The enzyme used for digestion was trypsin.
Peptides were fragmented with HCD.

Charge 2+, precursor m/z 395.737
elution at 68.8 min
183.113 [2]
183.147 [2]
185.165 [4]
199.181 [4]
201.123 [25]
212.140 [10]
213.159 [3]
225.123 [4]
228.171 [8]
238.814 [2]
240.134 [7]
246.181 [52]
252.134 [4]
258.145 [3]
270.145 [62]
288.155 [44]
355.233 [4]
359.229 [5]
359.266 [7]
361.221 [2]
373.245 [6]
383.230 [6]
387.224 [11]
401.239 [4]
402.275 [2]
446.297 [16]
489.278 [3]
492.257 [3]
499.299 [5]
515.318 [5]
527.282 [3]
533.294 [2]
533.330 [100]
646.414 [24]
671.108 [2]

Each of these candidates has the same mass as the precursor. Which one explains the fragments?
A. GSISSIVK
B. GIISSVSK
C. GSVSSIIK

(A)

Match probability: 99%
What each peak is: 183.113 = SI-H2O internal, 185.165 = IV-CO internal, 201.123 = SI internal, 213.159 = IV internal, 228.171 = y2-H2O, 240.134 = b3-H2O, 246.181 = y2, 258.145 = b3, 270.145 = SIS-H2O internal, 288.155 = SIS internal, 359.266 = y3, 387.224 = prec-NH3^2+, 401.239 = ISSI internal, 446.297 = y4, 515.318 = y5-H2O, 527.282 = b6-H2O, 533.330 = y5, 646.414 = y6